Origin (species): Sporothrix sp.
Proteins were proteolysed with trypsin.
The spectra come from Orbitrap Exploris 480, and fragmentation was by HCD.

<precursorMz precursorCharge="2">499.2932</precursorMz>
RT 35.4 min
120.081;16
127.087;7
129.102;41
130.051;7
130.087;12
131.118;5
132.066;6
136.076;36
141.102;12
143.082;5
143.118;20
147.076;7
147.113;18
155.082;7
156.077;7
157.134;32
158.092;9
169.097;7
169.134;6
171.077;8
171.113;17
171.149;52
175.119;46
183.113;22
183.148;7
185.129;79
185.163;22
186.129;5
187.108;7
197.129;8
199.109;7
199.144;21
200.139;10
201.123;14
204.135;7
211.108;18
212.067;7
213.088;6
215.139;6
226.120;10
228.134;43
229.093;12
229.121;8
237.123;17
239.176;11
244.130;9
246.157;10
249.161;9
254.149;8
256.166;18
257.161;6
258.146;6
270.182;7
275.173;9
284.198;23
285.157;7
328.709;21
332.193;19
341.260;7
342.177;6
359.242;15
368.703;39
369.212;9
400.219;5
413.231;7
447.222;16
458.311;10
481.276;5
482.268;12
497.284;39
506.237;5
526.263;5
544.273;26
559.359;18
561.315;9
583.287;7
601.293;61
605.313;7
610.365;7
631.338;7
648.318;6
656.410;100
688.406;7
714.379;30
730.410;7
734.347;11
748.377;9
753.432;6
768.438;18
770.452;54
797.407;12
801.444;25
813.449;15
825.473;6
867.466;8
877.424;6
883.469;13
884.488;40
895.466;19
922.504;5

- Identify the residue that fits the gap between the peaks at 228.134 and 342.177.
  The match is asparagine (N): gap 114.043, residue mass 114.043.

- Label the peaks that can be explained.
  158.092 -> y1-NH3 | 175.119 -> y1 | 200.139 -> a2 | 211.108 -> b2-NH3 | 228.134 -> b2 | 246.157 -> y2 | 284.198 -> internal VLA | 328.709 -> y6^2+ | 342.177 -> b3 | 359.242 -> y3 | 458.311 -> y4 | 559.359 -> y5 | 656.410 -> y6 | 753.432 -> y7-NH3 | 770.452 -> y7 | 867.466 -> y8-NH3

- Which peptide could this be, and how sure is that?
  INNPTVLAR
Chance of being right: 99%
Could also be: -

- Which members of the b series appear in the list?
  b2 and b3.

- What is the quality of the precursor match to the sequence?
  Calculation gives m/z 499.2931, hence an error of +0.2 ppm.

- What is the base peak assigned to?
  It is y6 at m/z 656.410: the last 6 residues (PTVLAR), charge 1+.

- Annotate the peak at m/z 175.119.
  m/z 175.119 corresponds to y1, i.e. the last residue (R), charge 1+.